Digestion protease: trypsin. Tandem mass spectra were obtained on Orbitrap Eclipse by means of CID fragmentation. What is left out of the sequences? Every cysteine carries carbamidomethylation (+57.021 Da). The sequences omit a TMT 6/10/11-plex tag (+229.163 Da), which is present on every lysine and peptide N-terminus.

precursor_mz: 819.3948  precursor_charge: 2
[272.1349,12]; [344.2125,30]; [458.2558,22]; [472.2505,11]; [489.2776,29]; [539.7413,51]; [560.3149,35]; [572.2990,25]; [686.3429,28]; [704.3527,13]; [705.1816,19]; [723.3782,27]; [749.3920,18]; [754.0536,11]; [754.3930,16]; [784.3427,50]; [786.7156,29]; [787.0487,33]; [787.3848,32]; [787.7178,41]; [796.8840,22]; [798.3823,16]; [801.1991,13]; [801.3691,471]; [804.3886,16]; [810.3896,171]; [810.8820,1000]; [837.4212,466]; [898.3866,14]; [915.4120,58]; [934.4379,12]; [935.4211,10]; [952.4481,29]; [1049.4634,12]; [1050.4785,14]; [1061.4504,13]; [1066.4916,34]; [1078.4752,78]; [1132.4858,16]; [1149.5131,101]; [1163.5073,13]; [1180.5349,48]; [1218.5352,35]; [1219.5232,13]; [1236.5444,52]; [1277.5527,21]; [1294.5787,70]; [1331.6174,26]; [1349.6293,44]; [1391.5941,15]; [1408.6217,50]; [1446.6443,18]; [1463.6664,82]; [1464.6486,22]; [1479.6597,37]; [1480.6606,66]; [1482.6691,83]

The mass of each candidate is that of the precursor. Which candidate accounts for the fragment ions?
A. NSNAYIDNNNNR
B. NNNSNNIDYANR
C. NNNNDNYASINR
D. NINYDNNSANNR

C fits best. Compare the matched b and y ions: 4 for A, 8 for B, 19 for C and 4 for D.

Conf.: 0.99
Matched peaks: 272.1349: y2-NH3, 344.2125: b1, 458.2558: b2, 472.2505: y4-NH3, 489.2776: y4, 560.3149: y5, 572.2990: b3, 686.3429: b4, 723.3782: y6, 784.3427: b5-NH3, 801.3691: b5, 810.3896: precursor-H2O(2+), 810.8820: precursor-NH3(2+), 837.4212: y7, 898.3866: b6-NH3, 915.4120: b6, 934.4379: y8-H2O, 935.4211: y8-NH3, 952.4481: y8, 1049.4634: y9-NH3, 1050.4785: a7, 1061.4504: b7-NH3, 1066.4916: y9, 1078.4752: b7, 1132.4858: b8-NH3, 1149.5131: b8, 1163.5073: y10-NH3, 1180.5349: y10, 1218.5352: b9-H2O, 1219.5232: b9-NH3, 1236.5444: b9, 1277.5527: y11-NH3, 1294.5787: y11, 1331.6174: b10-H2O, 1349.6293: b10, 1446.6443: b11-NH3, 1463.6664: b11